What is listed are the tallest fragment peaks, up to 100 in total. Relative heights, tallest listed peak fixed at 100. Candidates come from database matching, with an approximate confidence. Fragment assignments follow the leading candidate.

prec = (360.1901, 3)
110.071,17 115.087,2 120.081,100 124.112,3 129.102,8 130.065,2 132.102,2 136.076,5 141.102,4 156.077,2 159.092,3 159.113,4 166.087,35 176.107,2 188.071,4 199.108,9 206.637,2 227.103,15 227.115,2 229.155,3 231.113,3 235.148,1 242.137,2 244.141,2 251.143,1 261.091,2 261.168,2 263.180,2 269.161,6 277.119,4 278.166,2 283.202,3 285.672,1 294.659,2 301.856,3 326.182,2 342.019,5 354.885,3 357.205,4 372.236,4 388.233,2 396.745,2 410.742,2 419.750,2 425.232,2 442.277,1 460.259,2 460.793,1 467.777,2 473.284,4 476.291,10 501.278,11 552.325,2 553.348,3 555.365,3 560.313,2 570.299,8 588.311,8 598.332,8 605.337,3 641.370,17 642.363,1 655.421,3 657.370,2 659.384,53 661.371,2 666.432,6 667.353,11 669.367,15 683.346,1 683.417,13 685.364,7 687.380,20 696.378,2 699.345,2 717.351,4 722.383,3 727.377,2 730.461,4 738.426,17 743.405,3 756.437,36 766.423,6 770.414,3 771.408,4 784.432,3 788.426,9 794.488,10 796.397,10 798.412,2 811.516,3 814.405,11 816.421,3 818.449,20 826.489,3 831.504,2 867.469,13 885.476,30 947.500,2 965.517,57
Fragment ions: 166.087 [y1] | 244.141 [b2] | 372.236 [b3] | 501.278 [b4] | 251.143 [b4^2] | 588.311 [b5] | 294.659 [b5^2] | 687.380 [b6] | 784.432 [b7] | 277.119 [y2-H2O] | 227.115 [b2-NH3] | 242.137 [b4-H2O^2] | 570.299 [b5-H2O] | 669.367 [b6-H2O] | 766.423 [b7-H2O] | 473.284 [a4] | 560.313 [a5] | 659.384 [a6] | 756.437 [a7] | 120.081 [immonium F]
Peptide candidates: {"RSKESVPEF": "99%"}
Chemical formula: C47H75N13O16
Calculated mass: 1077.5455 Da
Precursor mass error: +2.8 ppm
Matched intensity: 41%
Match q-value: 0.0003
From protein: Stathmin (STMN1, P16949)
Precursor neutral mass: 1077.548 Da

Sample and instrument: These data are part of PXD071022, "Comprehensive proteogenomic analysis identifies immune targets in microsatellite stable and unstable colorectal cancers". The biological source of the sample is Homo sapiens. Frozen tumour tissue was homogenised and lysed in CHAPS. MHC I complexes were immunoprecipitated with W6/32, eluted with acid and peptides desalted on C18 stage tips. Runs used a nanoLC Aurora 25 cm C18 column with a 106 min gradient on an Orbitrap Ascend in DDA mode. The sample: material: primary tumor tissue (colon); clinical group: colorectal adenocarcinoma; extract: HLA class I peptides (W6/32 immunoprecipitation). These are peptides measured without any protease digest. Recorded on Orbitrap Ascend.